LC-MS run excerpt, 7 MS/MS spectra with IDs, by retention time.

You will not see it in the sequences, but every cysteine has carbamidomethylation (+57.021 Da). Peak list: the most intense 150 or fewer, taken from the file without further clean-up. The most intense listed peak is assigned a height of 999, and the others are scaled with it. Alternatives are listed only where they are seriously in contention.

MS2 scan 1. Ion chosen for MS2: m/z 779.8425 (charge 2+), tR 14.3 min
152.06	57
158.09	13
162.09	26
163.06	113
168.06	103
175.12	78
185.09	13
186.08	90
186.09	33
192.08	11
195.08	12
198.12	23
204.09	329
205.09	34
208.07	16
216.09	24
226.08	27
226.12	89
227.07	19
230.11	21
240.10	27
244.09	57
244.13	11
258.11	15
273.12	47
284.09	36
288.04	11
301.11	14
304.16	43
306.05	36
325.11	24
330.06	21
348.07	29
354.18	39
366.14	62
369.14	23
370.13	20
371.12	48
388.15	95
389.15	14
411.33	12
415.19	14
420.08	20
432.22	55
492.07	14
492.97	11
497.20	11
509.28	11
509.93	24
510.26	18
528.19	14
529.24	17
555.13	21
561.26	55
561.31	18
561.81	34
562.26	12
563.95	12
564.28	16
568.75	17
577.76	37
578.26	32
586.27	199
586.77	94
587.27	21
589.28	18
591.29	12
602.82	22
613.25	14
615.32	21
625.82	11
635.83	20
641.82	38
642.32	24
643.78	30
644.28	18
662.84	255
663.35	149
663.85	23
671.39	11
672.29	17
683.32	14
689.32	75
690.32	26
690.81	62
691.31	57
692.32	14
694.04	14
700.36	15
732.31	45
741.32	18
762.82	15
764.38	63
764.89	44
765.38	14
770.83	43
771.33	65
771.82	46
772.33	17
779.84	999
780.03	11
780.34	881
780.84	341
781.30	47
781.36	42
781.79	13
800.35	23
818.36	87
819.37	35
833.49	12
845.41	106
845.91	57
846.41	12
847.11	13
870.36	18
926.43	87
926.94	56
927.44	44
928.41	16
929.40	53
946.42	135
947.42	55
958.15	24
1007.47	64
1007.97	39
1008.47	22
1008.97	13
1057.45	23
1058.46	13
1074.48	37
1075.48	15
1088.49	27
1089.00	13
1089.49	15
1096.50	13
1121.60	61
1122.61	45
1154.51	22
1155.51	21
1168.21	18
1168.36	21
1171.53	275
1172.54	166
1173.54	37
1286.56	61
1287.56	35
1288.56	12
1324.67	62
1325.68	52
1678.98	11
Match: SGQDPQQEQEQER 99%
Chemical formula: C60H95N21O28
Explained intensity: 56%
Stretches of unproven order: S1-Q3
Annotated peaks: 175.12 [y1], 304.16 [y2], 432.22 [y3], 561.26 [y4], 689.32 [y5], 818.36 [y6], 946.42 [y7], 1074.48 [y8], 1171.53 [y9], 586.27 [y9(2+)], 1286.56 [y10], 643.78 [y10(2+)], 273.12 [b3], 388.15 [b4], 613.25 [b6], 741.32 [b7], 870.36 [b8], 158.09 [y1-NH3], 415.19 [y3-NH3], 672.29 [y5-NH3], 800.35 [y6-H2O], 928.41 [y7-H2O], 929.40 [y7-NH3], 1057.45 [y8-NH3], 1154.51 [y9-NH3], 577.76 [y9-NH3(2+)], 370.13 [b4-H2O], 371.12 [b4-NH3], 770.83 [p-H2O(2+)], 771.33 [p-NH3(2+)], 779.84 [p(2+)], 301.11 [int. GQD], 354.18 [int. PQQ], 389.15 [b4 M+1], 562.26 [y4 M+1], 578.26 [y9-NH3(2+) M+1], 586.77 [y9(2+) M+1], 587.27 [y9(2+) M+2], 690.32 [y5 M+1], 771.82 [p-NH3(2+) M+1], 772.33 [p-NH3(2+) M+2], 780.34 [p(2+) M+1], 780.84 [p(2+) M+2], 819.37 [y6 M+1], 947.42 [y7 M+1], 1058.46 [y8-NH3 M+1], 1075.48 [y8 M+1], 1155.51 [y9-NH3 M+1], 1172.54 [y9 M+1], 1173.54 [y9 M+2], 1287.56 [y10 M+1], 1288.56 [y10 M+2]

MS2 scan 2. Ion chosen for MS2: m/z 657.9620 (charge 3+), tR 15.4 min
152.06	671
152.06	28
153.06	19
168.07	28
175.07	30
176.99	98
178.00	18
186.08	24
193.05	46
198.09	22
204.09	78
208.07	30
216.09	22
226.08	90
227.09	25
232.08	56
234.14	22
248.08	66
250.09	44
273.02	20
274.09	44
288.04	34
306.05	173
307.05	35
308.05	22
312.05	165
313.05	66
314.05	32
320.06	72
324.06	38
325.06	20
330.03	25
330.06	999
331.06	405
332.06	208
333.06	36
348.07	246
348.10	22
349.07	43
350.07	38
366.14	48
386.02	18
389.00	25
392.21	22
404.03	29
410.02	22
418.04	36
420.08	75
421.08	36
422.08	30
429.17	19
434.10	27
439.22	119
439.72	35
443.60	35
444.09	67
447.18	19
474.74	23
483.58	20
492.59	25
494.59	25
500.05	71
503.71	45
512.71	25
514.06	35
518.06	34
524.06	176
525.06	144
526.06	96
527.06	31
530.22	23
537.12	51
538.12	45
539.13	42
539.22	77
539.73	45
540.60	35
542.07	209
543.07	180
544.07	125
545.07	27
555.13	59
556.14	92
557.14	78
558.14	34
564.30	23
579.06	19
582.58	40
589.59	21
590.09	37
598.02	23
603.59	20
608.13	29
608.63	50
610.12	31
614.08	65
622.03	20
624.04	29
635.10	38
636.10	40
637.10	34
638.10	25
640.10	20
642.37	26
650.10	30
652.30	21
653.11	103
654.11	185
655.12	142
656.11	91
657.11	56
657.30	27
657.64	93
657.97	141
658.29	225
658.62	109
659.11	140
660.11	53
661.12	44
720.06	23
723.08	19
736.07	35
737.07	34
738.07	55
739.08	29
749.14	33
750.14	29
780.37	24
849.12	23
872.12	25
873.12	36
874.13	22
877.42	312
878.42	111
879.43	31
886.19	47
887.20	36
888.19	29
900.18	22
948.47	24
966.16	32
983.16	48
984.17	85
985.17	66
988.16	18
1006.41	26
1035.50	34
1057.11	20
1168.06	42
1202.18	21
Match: SSQGSSSSTQSAPSETASASK 90%
Chemical formula: C75H126N24O38
Explained intensity: 9%
Stretches of unproven order: Q3-S5, S6-Q10, S14-E15, T16-A17, S18-A19, S20-K21
Annotated peaks: 234.14 [y2], 392.21 [y4], 564.30 [y6], 780.37 [y8], 877.42 [y9], 439.22 [y9(2+)], 948.47 [y10], 474.74 [y10(2+)], 1035.50 [y11], 175.07 [b2], 447.18 [b5], 429.17 [b5-H2O], 1006.41 [b11-H2O], 439.72 [y9(2+) M+1], 878.42 [y9 M+1], 879.43 [y9 M+2]

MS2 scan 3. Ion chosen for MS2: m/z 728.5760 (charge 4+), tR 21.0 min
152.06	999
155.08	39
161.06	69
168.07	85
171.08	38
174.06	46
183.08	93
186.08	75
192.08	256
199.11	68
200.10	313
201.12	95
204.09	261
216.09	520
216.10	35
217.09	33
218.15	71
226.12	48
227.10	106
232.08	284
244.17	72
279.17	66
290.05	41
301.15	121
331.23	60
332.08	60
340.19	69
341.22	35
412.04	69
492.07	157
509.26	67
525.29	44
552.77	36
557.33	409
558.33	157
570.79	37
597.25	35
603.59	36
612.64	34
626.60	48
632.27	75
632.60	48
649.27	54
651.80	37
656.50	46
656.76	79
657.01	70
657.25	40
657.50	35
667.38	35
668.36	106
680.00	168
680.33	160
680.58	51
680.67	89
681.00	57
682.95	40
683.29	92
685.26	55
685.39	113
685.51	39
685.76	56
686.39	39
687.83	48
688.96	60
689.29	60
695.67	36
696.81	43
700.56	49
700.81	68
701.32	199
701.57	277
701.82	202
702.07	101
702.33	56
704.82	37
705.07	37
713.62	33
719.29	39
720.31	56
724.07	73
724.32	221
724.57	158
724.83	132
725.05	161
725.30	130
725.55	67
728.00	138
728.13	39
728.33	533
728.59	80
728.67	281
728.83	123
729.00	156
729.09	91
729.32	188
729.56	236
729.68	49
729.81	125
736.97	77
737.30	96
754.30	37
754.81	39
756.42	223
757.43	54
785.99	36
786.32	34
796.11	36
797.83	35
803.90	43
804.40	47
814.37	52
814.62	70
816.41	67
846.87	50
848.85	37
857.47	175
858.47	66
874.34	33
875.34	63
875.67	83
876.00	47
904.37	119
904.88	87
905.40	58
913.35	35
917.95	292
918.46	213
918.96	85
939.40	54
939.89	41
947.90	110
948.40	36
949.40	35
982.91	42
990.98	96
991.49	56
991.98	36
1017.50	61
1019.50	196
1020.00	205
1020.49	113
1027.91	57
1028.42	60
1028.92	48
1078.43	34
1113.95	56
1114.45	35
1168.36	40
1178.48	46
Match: AQTPENKPGHMEQDEDSCTAQPELAK 90%
Chemical formula: C118H187N35O47S2
Explained intensity: 26%
Stretches of unproven order: A1-Q2, P4-E15, P22-E23, A25-K26
Annotated peaks: 218.15 [y2], 331.23 [y3], 557.33 [y5], 279.17 [y5(2+)], 685.39 [y6], 756.42 [y7], 857.47 [y8], 1017.50 [y9], 509.26 [y9(2+)], 552.77 [y10(2+)], 200.10 [b2], 301.15 [b3], 846.87 [b15(2+)], 904.37 [b16(2+)], 947.90 [b17(2+)], 632.27 [b17(3+)], 1027.91 [b18(2+)], 1078.43 [b19(2+)], 719.29 [b19(3+)], 1113.95 [b20(2+)], 201.12 [y2-NH3], 667.38 [y6-H2O], 668.36 [y6-NH3], 183.08 [b2-NH3], 651.80 [b12-H2O(2+)], 724.07 [p-H2O(4+)], 724.32 [p-NH3(4+)], 340.19 [int. PEL], 558.33 [y5 M+1], 632.60 [b17(3+) M+1], 686.39 [y6 M+1], 724.57 [p-NH3(4+) M+1], 724.83 [p-NH3(4+) M+2], 757.43 [y7 M+1], 858.47 [y8 M+1], 904.88 [b16(2+) M+1], 948.40 [b17(2+) M+1], 1028.42 [b18(2+) M+1], 1028.92 [b18(2+) M+2], 1114.45 [b20(2+) M+1]

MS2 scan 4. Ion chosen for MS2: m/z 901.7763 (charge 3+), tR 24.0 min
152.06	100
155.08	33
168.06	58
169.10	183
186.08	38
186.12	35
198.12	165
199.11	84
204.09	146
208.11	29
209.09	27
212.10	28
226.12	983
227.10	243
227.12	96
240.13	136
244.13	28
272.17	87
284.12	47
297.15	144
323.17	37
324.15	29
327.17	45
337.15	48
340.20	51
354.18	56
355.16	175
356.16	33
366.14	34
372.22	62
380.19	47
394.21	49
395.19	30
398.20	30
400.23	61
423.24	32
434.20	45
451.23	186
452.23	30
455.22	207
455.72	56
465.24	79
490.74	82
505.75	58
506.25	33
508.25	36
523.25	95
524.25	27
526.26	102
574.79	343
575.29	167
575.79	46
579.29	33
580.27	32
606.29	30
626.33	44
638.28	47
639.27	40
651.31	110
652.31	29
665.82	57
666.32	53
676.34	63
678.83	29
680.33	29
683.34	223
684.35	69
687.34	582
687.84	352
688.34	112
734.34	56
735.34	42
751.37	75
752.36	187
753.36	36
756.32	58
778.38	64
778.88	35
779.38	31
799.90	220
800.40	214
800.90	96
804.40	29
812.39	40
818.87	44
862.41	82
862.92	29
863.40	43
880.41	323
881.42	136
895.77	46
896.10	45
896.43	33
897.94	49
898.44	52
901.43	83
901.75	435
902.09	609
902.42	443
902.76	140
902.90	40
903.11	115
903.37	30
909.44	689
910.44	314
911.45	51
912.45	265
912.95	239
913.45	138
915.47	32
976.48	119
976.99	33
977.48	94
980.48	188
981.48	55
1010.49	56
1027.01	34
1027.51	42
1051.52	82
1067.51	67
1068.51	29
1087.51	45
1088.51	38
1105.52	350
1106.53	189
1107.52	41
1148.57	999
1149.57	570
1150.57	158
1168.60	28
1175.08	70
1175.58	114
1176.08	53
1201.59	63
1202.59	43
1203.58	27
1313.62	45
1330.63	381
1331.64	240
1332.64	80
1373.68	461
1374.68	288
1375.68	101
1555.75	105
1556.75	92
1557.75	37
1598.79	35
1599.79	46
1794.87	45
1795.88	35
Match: GAPEPAQTQPQPQPQPAAPEGPEQPR 98%
Chemical formula: C116H179N35O40
Explained intensity: 79%
Stretches of unproven order: G1-P3, P5-A6, P10-Q11, P14-Q15, P22-E23, P25-R26
Annotated peaks: 272.17 [y2], 400.23 [y3], 626.33 [y5], 683.34 [y6], 812.39 [y7], 909.44 [y8], 455.22 [y8(2+)], 980.48 [y9], 490.74 [y9(2+)], 1051.52 [y10], 526.26 [y10(2+)], 1148.57 [y11], 574.79 [y11(2+)], 1373.68 [y13], 687.34 [y13(2+)], 751.37 [y14(2+)], 1598.79 [y15], 799.90 [y15(2+)], 912.45 [y17(2+)], 976.48 [y18(2+)], 1027.01 [y19(2+)], 1175.08 [y22(2+)], 226.12 [b3], 355.16 [b4], 523.25 [b6], 651.31 [b7], 752.36 [b8], 880.41 [b9], 1105.52 [b11], 1330.63 [b13], 1555.75 [b15], 1794.87 [b18], 678.83 [y13-NH3(2+)], 208.11 [b3-H2O], 337.15 [b4-H2O], 434.20 [b5-H2O], 734.34 [b8-H2O], 862.41 [b9-H2O], 1087.51 [b11-H2O], 1313.62 [b13-NH3], 198.12 [a3], 327.17 [a4], 895.77 [p-H2O(3+)], 155.08 [int. GP], 169.10 [int. AP], 199.11 [int. PE-CO], 209.09 [int. PE-H2O], 227.10 [int. PE], 240.13 [int. PAA], 284.12 [int. PEG], 297.15 [int. PAQ], 323.17 [int. PQP], 324.15 [int. PEP], 354.18 [int. QPQ], 394.21 [int. PQPA], 395.19 [int. APEP], 398.20 [int. PAQT], 451.23 [int. QPQP], 465.24 [int. PQPAA], 638.28 [int. PEGPEQ], 676.34 [int. PQPQPQ], 227.12 [b3 M+1], 356.16 [b4 M+1], 452.23 [int. QPQP M+1], 455.72 [y8(2+) M+1], 524.25 [b6 M+1], 575.29 [y11(2+) M+1], 575.79 [y11(2+) M+2], 652.31 [b7 M+1], 684.35 [y6 M+1], 687.84 [y13(2+) M+1], 688.34 [y13(2+) M+2], 735.34 [b8-H2O M+1], 753.36 [b8 M+1], 800.40 [y15(2+) M+1], 800.90 [y15(2+) M+2], 863.40 [b9-H2O M+1], 881.42 [b9 M+1], 896.10 [p-H2O(3+) M+1], 896.43 [p-H2O(3+) M+2], 910.44 [y8 M+1], 911.45 [y8 M+2], 912.95 [y17(2+) M+1], 913.45 [y17(2+) M+2], 976.99 [y18(2+) M+1], 981.48 [y9 M+1], 1027.51 [y19(2+) M+1], 1088.51 [b11-H2O M+1], 1106.53 [b11 M+1], 1107.52 [b11 M+2], 1149.57 [y11 M+1], 1150.57 [y11 M+2], 1175.58 [y22(2+) M+1], 1176.08 [y22(2+) M+2], 1331.64 [b13 M+1], 1332.64 [b13 M+2], 1374.68 [y13 M+1], 1375.68 [y13 M+2], 1556.75 [b15 M+1], 1557.75 [b15 M+2], 1599.79 [y15 M+1], 1795.88 [b18 M+1]

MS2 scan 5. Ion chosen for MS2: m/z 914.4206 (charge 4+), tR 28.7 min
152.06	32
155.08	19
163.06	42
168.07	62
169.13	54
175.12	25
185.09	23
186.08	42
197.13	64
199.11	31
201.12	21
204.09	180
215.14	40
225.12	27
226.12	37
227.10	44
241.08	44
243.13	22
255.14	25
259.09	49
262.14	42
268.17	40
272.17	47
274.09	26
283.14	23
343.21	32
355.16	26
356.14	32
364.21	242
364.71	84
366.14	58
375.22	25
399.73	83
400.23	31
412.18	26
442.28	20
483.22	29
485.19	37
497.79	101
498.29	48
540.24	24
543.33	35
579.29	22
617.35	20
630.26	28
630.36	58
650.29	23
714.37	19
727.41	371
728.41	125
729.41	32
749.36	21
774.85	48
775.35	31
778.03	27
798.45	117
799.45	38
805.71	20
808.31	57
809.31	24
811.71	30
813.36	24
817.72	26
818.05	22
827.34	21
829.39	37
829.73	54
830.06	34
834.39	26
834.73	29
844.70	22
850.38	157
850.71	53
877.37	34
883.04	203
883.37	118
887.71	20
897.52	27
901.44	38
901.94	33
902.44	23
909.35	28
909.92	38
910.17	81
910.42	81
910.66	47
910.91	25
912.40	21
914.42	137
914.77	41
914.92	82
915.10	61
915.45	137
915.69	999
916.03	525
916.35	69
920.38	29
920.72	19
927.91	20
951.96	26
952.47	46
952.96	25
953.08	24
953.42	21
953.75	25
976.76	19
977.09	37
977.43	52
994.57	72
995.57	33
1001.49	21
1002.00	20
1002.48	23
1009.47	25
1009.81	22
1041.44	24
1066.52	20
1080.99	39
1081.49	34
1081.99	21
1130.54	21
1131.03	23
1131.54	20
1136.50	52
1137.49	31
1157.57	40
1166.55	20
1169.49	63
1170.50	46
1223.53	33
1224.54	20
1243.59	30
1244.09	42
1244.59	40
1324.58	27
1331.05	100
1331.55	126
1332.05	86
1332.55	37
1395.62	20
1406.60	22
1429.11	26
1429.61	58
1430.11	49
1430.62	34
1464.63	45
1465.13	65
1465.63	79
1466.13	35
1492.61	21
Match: ELEEEGPQEQPEEEVTPGHEEEEPVAPSTVAPR 99%
Chemical formula: C154H236N40O63
Explained intensity: 49%
Stretches of unproven order: E1-L2, G6-Q8, P11-E12, P17-E23
Annotated peaks: 175.12 [y1], 272.17 [y2], 343.21 [y3], 442.28 [y4], 543.33 [y5], 630.36 [y6], 727.41 [y7], 364.21 [y7(2+)], 798.45 [y8], 399.73 [y8(2+)], 897.52 [y9], 994.57 [y10], 497.79 [y10(2+)], 901.44 [y17(2+)], 951.96 [y18(2+)], 1001.49 [y19(2+)], 1130.54 [y21(2+)], 1243.59 [y23(2+)], 829.39 [y23(3+)], 243.13 [b2], 630.26 [b5], 912.40 [b8], 1041.44 [b9], 1169.49 [b10], 1331.05 [b23(2+)], 1429.11 [b25(2+)], 1464.63 [b26(2+)], 255.14 [y2-NH3], 225.12 [b2-H2O], 215.14 [a2], 909.92 [p-H2O(4+)], 910.17 [p-NH3(4+)], 914.42 [p(4+)], 155.08 [int. GP], 169.13 [int. PV-CO], 185.09 [int. PS], 197.13 [int. PV], 199.11 [int. TP], 201.12 [int. VT], 226.12 [int. PQ], 227.10 [int. PE], 241.08 [int. EE-H2O], 259.09 [int. EE], 268.17 [int. PVA], 283.14 [int. GPQ], 355.16 [int. PQE], 356.14 [int. PEE], 412.18 [int. EGPQ], 483.22 [int. PQEQ], 485.19 [int. PEEE], 364.71 [y7(2+) M+1], 400.23 [y8(2+) M+1], 498.29 [y10(2+) M+1], 728.41 [y7 M+1], 729.41 [y7 M+2], 799.45 [y8 M+1], 829.73 [y23(3+) M+1], 830.06 [y23(3+) M+2], 901.94 [y17(2+) M+1], 902.44 [y17(2+) M+2], 910.42 [p-NH3(4+) M+1], 952.47 [y18(2+) M+1], 952.96 [y18(2+) M+2], 995.57 [y10 M+1], 1002.00 [y19(2+) M+1], 1131.03 [y21(2+) M+1], 1131.54 [y21(2+) M+2], 1170.50 [b10 M+1], 1244.09 [y23(2+) M+1], 1244.59 [y23(2+) M+2], 1331.55 [b23(2+) M+1], 1332.05 [b23(2+) M+2], 1332.55 [b23(2+) M+3], 1429.61 [b25(2+) M+1], 1430.11 [b25(2+) M+2], 1430.62 [b25(2+) M+3], 1465.13 [b26(2+) M+1], 1465.63 [b26(2+) M+2], 1466.13 [b26(2+) M+3]

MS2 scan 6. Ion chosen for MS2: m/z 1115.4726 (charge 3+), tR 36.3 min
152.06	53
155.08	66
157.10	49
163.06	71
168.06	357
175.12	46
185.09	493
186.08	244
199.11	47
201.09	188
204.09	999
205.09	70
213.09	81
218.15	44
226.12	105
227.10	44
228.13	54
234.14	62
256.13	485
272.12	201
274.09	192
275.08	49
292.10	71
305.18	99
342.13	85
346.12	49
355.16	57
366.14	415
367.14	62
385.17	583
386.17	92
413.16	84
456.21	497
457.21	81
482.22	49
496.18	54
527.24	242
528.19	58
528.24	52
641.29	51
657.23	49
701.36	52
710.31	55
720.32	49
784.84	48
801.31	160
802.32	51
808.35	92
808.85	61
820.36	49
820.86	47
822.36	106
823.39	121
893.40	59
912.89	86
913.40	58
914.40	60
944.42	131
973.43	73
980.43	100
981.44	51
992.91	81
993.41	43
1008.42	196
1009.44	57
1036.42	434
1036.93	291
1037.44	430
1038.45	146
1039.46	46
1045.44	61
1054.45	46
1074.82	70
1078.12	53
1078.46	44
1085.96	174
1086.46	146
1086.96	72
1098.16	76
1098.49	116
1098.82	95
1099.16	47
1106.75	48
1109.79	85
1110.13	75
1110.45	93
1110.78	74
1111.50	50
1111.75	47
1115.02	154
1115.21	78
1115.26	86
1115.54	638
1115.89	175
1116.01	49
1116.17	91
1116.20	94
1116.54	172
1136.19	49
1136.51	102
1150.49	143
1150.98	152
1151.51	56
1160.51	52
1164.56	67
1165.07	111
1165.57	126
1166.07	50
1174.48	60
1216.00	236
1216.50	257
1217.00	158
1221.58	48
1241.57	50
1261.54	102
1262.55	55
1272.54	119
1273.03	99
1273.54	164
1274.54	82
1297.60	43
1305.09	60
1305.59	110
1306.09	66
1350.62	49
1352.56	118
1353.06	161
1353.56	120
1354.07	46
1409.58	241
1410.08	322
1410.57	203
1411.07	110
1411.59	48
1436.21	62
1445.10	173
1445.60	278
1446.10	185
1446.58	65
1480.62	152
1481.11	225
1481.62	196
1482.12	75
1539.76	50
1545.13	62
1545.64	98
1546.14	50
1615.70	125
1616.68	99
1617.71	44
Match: (ac)-AAAEAANCIMEVSCGQAESSEKPNAEDM(ox)TSK 99%
Chemical formula: C131H214N38O56S4
Explained intensity: 52%
Stretches of unproven order: A1-A2, G15-Q16, S19-K22, P23-D27, M28-T29, S30-K31
Annotated peaks: 234.14 [y2], 482.22 [y4], 1008.42 [y9], 720.32 [y13(2+)], 784.84 [y14(2+)], 820.36 [y15(2+)], 912.89 [y17(2+)], 992.91 [y18(2+)], 1036.42 [y19(2+)], 1085.96 [y20(2+)], 1150.49 [y21(2+)], 1216.00 [y22(2+)], 1272.54 [y23(2+)], 1352.56 [y24(2+)], 1409.58 [y25(2+)], 1445.10 [y26(2+)], 1480.62 [y27(2+)], 1545.13 [y28(2+)], 185.09 [b2], 256.13 [b3], 385.17 [b4], 456.21 [b5], 527.24 [b6], 641.29 [b7], 801.31 [b8], 914.40 [b9], 1045.44 [b10], 1174.48 [b11], 944.42 [y9-CH4SO], 157.10 [a2], 228.13 [a3], 1109.79 [p-NH3(3+)], 201.09 [int. AE], 272.12 [int. AAE], 275.08 [int. NC], 346.12 [int. ANC], 386.17 [b4 M+1], 457.21 [b5 M+1], 528.24 [b6 M+1], 802.32 [b8 M+1], 820.86 [y15(2+) M+1], 913.40 [y17(2+) M+1], 993.41 [y18(2+) M+1], 1009.44 [y9 M+1], 1036.93 [y19(2+) M+1], 1086.46 [y20(2+) M+1], 1086.96 [y20(2+) M+2], 1110.13 [p-NH3(3+) M+1], 1150.98 [y21(2+) M+1], 1216.50 [y22(2+) M+1], 1217.00 [y22(2+) M+2], 1273.03 [y23(2+) M+1], 1273.54 [y23(2+) M+2], 1353.06 [y24(2+) M+1], 1353.56 [y24(2+) M+2], 1354.07 [y24(2+) M+3], 1410.08 [y25(2+) M+1], 1410.57 [y25(2+) M+2], 1411.07 [y25(2+) M+3], 1445.60 [y26(2+) M+1], 1446.10 [y26(2+) M+2], 1481.11 [y27(2+) M+1], 1481.62 [y27(2+) M+2], 1482.12 [y27(2+) M+3], 1545.64 [y28(2+) M+1], 1546.14 [y28(2+) M+2]

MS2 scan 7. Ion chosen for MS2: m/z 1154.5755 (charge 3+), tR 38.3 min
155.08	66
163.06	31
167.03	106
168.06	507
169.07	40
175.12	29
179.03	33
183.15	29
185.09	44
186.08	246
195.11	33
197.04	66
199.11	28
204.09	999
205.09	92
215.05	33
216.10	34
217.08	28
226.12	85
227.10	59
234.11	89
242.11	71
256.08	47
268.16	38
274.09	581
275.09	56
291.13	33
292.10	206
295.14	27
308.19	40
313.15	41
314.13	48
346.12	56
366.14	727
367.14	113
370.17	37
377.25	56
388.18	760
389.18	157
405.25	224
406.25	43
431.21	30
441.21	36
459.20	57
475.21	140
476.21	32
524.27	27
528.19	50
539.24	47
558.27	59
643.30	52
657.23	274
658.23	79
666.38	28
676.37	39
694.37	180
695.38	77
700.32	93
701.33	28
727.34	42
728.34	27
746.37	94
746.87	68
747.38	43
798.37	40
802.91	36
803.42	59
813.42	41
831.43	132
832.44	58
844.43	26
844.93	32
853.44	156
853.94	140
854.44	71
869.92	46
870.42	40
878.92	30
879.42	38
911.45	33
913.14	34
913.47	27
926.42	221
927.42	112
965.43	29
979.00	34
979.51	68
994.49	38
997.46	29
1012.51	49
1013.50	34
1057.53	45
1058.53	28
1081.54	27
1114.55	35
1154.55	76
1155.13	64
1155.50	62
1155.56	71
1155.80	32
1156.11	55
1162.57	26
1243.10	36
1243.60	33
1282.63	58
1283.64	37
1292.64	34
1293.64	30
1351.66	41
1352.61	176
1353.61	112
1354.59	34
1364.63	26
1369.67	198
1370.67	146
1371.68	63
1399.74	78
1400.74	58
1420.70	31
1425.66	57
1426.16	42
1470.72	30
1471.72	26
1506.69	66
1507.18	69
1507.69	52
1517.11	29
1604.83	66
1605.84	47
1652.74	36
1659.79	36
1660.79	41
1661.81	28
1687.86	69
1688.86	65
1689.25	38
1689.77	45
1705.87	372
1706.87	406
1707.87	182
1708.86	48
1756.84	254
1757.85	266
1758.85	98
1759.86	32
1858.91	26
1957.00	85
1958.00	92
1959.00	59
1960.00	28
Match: SPEPLGLPQSQSAQALTPPPIPNGSAPEGPASPGSQ 95%
Chemical formula: C150H237N41O53
Explained intensity: 38%
Stretches of unproven order: S1-P2, P4-L5, G6-L7, P8-A13, A15-L16, P19-I21, P22-S25, P27-E28, P30-A31, S35-Q36
Annotated peaks: 234.11 [y2], 291.13 [y3], 388.18 [y4], 475.21 [y5], 643.30 [y7], 700.32 [y8], 926.42 [y10], 997.46 [y11], 1352.61 [y15], 1659.79 [y18], 1756.84 [y19], 185.09 [b2], 314.13 [b3], 524.27 [b5], 694.37 [b7], 1292.64 [b13], 1420.70 [b14], 1604.83 [b16], 1705.87 [b17], 216.10 [y2-H2O], 217.08 [y2-NH3], 370.17 [y4-H2O], 676.37 [b7-H2O], 1687.86 [b17-H2O], 666.38 [a7], 226.12 [int. GPA], 242.11 [int. SPG], 268.16 [int. PLG], 295.14 [int. PQS-H2O], 308.19 [int. PPI], 313.15 [int. PQS], 405.25 [int. PPPI], 441.21 [int. PQSQ], 539.24 [int. PEGPAS], 389.18 [y4 M+1], 406.25 [int. PPPI M+1], 476.21 [y5 M+1], 695.38 [b7 M+1], 701.33 [y8 M+1], 927.42 [y10 M+1], 1293.64 [b13 M+1], 1353.61 [y15 M+1], 1605.84 [b16 M+1], 1660.79 [y18 M+1], 1688.86 [b17-H2O M+1], 1706.87 [b17 M+1], 1707.87 [b17 M+2], 1708.86 [b17 M+3], 1757.85 [y19 M+1], 1758.85 [y19 M+2], 1759.86 [y19 M+3]

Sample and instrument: Protease for the digest: trypsin. MS/MS fragmentation: HCD.